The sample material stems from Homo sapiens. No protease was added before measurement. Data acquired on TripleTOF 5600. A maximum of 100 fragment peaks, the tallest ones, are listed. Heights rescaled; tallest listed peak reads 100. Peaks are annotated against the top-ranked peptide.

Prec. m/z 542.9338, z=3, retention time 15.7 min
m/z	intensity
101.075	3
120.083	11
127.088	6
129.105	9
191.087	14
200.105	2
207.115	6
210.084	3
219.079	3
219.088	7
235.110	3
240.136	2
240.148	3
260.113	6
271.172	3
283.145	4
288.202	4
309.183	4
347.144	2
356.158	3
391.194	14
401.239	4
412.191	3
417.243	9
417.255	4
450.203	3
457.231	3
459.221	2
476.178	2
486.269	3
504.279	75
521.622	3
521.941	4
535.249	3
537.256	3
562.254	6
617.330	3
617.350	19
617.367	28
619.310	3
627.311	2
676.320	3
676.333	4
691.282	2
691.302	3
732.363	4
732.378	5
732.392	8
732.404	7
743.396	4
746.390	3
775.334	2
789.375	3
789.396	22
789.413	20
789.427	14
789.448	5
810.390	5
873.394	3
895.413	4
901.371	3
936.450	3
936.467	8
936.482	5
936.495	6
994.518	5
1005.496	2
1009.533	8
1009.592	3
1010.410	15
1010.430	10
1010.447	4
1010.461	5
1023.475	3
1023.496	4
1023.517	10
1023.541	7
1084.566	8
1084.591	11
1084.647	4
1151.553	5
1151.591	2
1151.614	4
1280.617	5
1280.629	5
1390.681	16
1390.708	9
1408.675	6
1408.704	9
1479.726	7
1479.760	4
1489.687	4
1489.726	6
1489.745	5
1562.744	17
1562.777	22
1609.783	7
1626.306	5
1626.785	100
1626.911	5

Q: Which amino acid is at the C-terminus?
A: Leucine or isoleucine, i.e. L/I.

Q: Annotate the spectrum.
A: 120.083 is immonium F, 191.087 is a2, 219.079 is b2, 271.172 is y2-NH3, 288.202 is y2, 309.183 is y5^2+, 347.144 is b3, 417.243 is y3, 476.178 is b4, 486.269 is y4-H2O, 504.279 is y4, 537.256 is prec-NH3^3+, 562.254 is b10^2+, 617.367 is y5, 627.311 is b6-CH4SO, 691.302 is b6, 732.392 is y6, 789.413 is y7, 895.413 is b8, 936.482 is y8, 1005.496 is y9-H2O, 1010.430 is b9, 1023.517 is y9, 1151.614 is y10, 1280.629 is y11, 1390.708 is y12-H2O, 1408.704 is y12, 1479.760 is y13, 1626.785 is prec

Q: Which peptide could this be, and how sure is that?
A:
- M[Oxidation]AQEKSFGDISERL (confidence 0.99)

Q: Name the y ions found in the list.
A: y2, y3, y4, y5, y6, y7, y8, y9, y10, y11, y12 and y13.

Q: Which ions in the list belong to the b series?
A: b2, b3, b4, b6, b8, b9 and b10.